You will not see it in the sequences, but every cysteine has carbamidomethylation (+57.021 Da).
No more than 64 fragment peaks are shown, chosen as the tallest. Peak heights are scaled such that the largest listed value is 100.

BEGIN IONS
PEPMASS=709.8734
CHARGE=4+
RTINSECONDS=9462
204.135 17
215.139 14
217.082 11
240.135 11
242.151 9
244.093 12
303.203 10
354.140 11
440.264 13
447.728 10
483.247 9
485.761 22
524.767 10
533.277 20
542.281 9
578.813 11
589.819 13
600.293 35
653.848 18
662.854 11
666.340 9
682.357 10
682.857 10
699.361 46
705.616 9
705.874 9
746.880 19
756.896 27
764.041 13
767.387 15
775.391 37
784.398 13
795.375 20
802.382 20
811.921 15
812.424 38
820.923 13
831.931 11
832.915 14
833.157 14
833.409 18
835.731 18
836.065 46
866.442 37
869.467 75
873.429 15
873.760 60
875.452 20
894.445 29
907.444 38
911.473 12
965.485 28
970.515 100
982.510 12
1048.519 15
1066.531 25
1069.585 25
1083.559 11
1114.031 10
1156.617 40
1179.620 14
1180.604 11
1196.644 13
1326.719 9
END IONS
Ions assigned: 204.135 y2+ +GK, 303.203 y3+ +V, 440.264 y4+ +H, 600.293 y5+ +C, 699.361 y6+ +V, 869.467 y8+ +GI, 970.515 y9+ +T, 485.761 y9++, 1069.585 y10+ +V, 1156.617 y11+ +S, 578.813 y11++, 1326.719 y13+ +GL, 756.896 y15++ +GE, 820.923 y16++ +Q, 911.473 b8+, 982.510 b9+ +A, 1083.559 b10+ +T, 542.281 b10++, 1196.644 b11+ +L, 662.854 b12++ +Q, 784.398 b15++ +GEG, 811.921 y16-H2O++, 354.140 b3-NH3+, 795.375 b7-NH3+, 894.445 b8-NH3+, 447.728 b8-NH3++, 965.485 b9-NH3+, 483.247 b9-NH3++, 1066.531 b10-NH3+, 533.277 b10-H2O++, 1179.620 b11-NH3+, 589.819 b11-H2O++, 653.848 b12-H2O++, 682.357 b13-H2O++, 682.857 b13-NH3++, 746.880 b14-H2O++, 775.391 b15-H2O++, 831.931 b16-H2O++, 875.452 b17-H2O++, 705.616 p-NH3++++, 215.139 internal TL, 242.151 internal LQ, 244.093 internal GEG
Assignment: QQNVDRAVATLQGEGLSVTGIVCHVGK, secure
Modified residues: only the fixed ones | Elemental formula: C119H202N38O40S | Error: -0.6 ppm | Bonds covered: 16 of 26 | Source protein: Dehydrogenase/reductase SDR family member 4 (Dhrs4, Q99LB2) | Protein's organism: Mus musculus | Order not fixed by the main ion series: Q1-V8, G13-E14, G20-I21, G26-K27

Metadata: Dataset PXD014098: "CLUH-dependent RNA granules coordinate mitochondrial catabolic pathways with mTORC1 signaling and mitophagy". The sample was sourced from Mus musculus. Digestion of the proteins employed trypsin. Setup: Q Exactive, HCD.